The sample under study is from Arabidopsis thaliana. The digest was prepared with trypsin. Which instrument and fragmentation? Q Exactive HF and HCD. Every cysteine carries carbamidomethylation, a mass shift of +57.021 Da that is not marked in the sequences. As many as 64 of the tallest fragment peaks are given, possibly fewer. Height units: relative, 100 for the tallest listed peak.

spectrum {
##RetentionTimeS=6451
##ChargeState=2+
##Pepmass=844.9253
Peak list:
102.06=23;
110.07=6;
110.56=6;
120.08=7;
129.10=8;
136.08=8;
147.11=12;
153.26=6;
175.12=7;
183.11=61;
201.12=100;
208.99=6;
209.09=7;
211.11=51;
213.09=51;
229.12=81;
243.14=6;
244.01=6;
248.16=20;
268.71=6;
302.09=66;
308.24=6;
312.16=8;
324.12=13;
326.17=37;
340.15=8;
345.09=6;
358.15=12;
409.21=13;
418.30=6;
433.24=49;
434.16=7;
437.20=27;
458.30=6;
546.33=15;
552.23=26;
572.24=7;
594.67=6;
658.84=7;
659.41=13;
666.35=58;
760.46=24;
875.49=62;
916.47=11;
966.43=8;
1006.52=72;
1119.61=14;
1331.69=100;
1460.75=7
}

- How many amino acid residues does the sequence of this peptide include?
  Its length is 15 residues.

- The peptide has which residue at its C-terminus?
  Residue: lysine (K).

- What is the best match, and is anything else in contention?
  EVEPDLMDTLINATK
P(correct): 99%

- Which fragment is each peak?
  201.12 a2
1331.69 y12
229.12 b2
1006.52 y9
875.49 y8
666.35 y12^2
213.09 PD internal
211.11 b2-18
433.24 y4
326.17 VEP internal
437.20 b4-18
552.23 b5-18
760.46 y7
102.06 a1
248.16 y2
546.33 y5
1119.61 y10
659.41 y6
147.11 y1
358.15 b3
129.10 y1-18
340.15 b3-18
1460.75 y13
572.24 PDLMD internal

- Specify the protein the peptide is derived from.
  Uncharacterized protein (At4g24175, A0A178V1T8), residues 158 to 172 (shared; other genes: 1).